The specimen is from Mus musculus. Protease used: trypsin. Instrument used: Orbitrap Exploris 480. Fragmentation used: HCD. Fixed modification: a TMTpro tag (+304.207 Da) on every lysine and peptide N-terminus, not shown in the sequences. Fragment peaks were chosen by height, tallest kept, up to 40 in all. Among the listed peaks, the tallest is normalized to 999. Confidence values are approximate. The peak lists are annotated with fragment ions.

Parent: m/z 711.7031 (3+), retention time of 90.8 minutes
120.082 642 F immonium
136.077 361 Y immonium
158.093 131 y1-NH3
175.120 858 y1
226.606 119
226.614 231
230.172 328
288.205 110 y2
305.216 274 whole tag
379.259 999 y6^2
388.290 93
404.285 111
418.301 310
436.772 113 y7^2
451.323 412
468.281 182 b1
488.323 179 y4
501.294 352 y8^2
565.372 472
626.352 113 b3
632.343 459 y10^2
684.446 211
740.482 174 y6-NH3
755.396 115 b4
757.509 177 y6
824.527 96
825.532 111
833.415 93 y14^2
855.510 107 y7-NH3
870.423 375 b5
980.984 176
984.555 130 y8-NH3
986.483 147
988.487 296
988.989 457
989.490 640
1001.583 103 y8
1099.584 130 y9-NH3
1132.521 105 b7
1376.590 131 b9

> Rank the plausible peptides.
YTGEDFDEDLRTVLR (confidence 99%)

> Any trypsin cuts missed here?
The peptide has 1, after R11.